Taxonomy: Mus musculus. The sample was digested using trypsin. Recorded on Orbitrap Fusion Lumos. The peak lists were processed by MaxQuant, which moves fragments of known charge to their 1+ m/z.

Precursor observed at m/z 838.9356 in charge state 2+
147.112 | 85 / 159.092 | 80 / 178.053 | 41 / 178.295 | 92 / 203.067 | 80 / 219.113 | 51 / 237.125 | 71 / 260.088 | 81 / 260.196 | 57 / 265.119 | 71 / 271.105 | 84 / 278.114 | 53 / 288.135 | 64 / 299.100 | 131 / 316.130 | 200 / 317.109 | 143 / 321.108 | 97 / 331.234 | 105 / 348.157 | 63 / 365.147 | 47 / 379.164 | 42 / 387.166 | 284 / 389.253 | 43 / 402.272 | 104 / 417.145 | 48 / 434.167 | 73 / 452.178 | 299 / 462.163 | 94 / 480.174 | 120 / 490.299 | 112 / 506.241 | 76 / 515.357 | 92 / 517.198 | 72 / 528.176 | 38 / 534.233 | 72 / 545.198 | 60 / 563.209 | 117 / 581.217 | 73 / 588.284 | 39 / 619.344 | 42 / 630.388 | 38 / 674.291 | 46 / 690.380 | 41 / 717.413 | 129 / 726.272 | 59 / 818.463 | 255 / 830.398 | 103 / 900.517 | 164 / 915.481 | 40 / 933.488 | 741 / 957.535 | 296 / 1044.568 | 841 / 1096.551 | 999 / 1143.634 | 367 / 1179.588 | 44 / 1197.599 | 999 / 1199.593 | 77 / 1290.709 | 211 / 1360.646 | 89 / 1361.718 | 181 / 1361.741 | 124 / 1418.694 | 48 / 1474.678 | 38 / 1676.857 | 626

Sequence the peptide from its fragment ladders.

For precursor m/z 838.9356 and charge 2+: neutral mass 1675.857 Da.

From the C-terminus, the y series, with water plus one proton (19.018) as its origin:
y1 147.112: +128.094 = K
y3 389.253: +242.141 = possibly E + L/I, or K + N
y4 490.299: +101.046 = T
y5 619.344: +129.045 = E
y6 690.380: +71.036 = A
y8 900.517: +210.137 = possibly L/I + P
y9 957.535: +57.018 = G
y10 1044.568: +87.033 = S
y11 1143.634: +99.066 = V
y12 1290.709: +147.075 = F
y13 1361.741: +71.032 = A
The last y ion falls 315.12 short of MH+, which corresponds to possibly E + W

b series, N-terminal residue first, counted from a proton (1.007):
b2 316.130: +315.123 = possibly E + W
b3 387.166: +71.036 = A
b4 534.233: +147.067 = F

Partial sequence: <gap 315.123>AFVSG<gap 210.137>AET<gap 242.141>K.

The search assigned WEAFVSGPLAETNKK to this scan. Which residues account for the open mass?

- WE: calculated 315.122, observed 315.123
- PL: calculated 210.137, observed 210.137
- NK: calculated 242.138, observed 242.141
Total: 1675.857 Da calculated, 1675.857 Da from the precursor.

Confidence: 99%
Fragment matches: y1 (147.112) | y3 (389.253) | y4 (490.299) | y5 (619.344) | y6 (690.380) | y8 (900.517) | y9 (957.535) | y10 (1044.568) | y11 (1143.634) | y12 (1290.709) | y13 (1361.741) | b2 (316.130) | b3 (387.166) | b4 (534.233) | a2 (288.135) | a4 (506.241) | prec (1676.857) | int EAF (348.157) | immonium W (159.092)